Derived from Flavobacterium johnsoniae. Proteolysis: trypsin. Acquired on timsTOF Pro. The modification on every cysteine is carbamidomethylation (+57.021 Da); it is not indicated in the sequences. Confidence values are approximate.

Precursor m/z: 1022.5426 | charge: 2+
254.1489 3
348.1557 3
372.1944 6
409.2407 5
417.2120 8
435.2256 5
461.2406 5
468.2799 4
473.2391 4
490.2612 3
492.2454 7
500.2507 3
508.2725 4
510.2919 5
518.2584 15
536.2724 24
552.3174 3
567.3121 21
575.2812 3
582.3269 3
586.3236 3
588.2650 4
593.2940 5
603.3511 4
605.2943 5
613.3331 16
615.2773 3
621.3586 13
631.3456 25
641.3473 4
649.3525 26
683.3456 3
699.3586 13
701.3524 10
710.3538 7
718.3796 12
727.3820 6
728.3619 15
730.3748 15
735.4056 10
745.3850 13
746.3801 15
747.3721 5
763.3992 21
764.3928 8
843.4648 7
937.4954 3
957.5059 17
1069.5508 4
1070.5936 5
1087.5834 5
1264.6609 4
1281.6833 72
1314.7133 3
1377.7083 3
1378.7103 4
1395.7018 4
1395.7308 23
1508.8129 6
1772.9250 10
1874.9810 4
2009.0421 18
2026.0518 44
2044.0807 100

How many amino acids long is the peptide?
Residue count: 18.

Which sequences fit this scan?
1) GLTYTLNPNINLYGTYVK (99%)

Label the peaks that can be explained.
409.24: y3, 510.29: y4, 567.31: y5, 730.37: y6, 843.46: y7, 957.51: y8, 1070.59: y9, 1281.68: y11, 641.35: y11²⁺, 1395.73: y12, 1508.81: y13, 1772.93: y15, 937.50: y16²⁺, 435.23: b4, 536.27: b5, 649.35: b6, 763.40: b7, 1087.58: b10, 1314.71: b12, 1264.66: y11-NH3, 1377.71: y12-H2O, 1378.71: y12-NH3, 254.15: b3-H2O, 417.21: b4-H2O, 518.26: b5-H2O, 631.35: b6-H2O, 745.39: b7-H2O, 746.38: b7-NH3, 621.36: a6, 735.41: a7, 2044.08: precursor, 492.25: int(YTLN), 552.32: int(PNINL)

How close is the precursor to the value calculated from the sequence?
The calculated m/z is 1022.5411, so the error is +1.4 ppm.

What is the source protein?
TonB-dependent receptor (BKM63_19530, A0A1J7BN65), residues 578 to 595; number of other genes with the same peptide: 1.

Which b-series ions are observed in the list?
b4, b5, b6, b7, b10 and b12.